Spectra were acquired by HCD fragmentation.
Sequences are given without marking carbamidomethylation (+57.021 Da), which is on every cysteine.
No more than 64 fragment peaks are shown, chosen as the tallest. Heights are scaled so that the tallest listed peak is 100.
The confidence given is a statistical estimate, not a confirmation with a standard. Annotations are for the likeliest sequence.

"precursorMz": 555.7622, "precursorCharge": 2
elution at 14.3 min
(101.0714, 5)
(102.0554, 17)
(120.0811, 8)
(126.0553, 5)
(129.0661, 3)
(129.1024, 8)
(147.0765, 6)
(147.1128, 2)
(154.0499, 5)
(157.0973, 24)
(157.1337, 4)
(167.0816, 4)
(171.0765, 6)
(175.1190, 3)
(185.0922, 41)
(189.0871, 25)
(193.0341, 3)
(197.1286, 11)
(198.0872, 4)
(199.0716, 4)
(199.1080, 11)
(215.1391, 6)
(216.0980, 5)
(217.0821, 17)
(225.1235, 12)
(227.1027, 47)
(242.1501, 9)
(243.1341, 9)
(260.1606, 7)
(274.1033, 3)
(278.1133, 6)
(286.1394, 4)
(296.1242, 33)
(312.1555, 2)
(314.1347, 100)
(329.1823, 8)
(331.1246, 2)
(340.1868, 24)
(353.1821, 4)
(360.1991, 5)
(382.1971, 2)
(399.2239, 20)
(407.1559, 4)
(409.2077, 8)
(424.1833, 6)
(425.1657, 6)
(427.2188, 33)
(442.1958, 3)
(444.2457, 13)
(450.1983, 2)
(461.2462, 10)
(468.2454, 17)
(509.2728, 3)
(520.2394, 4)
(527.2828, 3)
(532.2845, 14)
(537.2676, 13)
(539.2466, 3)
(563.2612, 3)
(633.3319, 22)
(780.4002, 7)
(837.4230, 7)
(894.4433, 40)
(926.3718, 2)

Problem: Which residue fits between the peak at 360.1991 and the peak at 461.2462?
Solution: The distance between the peaks is 101.0471, which fits the residue mass of threonine (T), 101.0477.

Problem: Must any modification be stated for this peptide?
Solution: None.

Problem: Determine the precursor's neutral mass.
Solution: In daltons, 1109.510, from (m/z − 1.00728) × 2.

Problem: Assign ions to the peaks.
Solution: imm(Q) (101.0714), imm(E) (102.0554), imm(F) (120.0811), y1 (175.1190), a2 (189.0871), b2-18 (199.0716), b2 (217.0821), b3 (274.1033), b4 (331.1246), y3 (360.1991), y4 (461.2462), y5 (532.2845), y6 (633.3319), y7 (780.4002), y8 (837.4230), y9 (894.4433)

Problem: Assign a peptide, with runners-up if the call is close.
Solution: SEGGFTATGQR (0.99)

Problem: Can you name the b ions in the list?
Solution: b2, b3 and b4.

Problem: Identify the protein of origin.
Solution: Extracellular matrix protein 1 (ECM1, Q16610), residues 21 to 31.

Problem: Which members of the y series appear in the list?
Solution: y1, y3, y4, y5, y6, y7, y8 and y9.